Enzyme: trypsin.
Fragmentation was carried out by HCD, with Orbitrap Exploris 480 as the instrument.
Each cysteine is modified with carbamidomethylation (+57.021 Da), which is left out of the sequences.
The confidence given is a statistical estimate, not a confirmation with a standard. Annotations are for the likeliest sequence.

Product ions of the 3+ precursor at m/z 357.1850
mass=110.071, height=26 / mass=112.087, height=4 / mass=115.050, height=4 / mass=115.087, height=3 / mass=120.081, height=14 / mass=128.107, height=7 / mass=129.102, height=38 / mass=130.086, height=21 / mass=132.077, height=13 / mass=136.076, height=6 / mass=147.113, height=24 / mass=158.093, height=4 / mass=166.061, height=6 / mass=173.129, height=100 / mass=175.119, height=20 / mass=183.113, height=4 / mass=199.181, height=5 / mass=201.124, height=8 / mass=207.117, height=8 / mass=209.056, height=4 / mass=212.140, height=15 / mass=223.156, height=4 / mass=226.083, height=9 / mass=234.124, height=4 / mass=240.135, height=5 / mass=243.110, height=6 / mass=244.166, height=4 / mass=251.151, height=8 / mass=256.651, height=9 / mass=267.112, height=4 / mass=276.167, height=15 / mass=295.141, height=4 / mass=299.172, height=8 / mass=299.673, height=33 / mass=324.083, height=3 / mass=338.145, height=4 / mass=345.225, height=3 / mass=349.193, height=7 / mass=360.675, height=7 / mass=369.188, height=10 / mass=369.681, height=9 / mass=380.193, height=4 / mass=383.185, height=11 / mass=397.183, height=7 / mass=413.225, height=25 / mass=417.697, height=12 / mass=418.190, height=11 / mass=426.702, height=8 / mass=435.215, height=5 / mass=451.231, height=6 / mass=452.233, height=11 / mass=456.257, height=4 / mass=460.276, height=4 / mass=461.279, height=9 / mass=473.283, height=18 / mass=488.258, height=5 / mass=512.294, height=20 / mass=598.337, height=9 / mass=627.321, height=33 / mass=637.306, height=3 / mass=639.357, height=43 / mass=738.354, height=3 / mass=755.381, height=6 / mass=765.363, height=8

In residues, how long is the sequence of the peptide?
9 residues.

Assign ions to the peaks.
175.119: y(1)
276.167: y(2)
413.225: y(3)
207.117: y(3)²⁺
512.294: y(4)
256.651: y(4)²⁺
627.321: y(5)
755.381: y(6)
435.215: y(7)²⁺
201.124: b(2)
158.093: y(1)-NH3
738.354: y(6)-NH3
369.188: y(6)-H2O²⁺
369.681: y(6)-NH3²⁺
426.702: y(7)-NH3²⁺
183.113: b(2)-H2O
173.129: a(2)
243.110: internal NQ
110.071: imm. H
112.087: imm. R-NH3

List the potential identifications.
SLNQDVHTR
Probability correct: 99%

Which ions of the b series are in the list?
b2.

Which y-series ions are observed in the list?
y1, y2, y3, y4, y5, y6 and y7.

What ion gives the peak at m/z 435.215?
m/z 435.215 corresponds to y(7)²⁺, i.e. the last 7 residues (NQDVHTR), charge 2+.

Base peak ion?
The peak at m/z 173.129 comes from a(2), that is, the first 2 residues (SL), charge 1+, minus CO.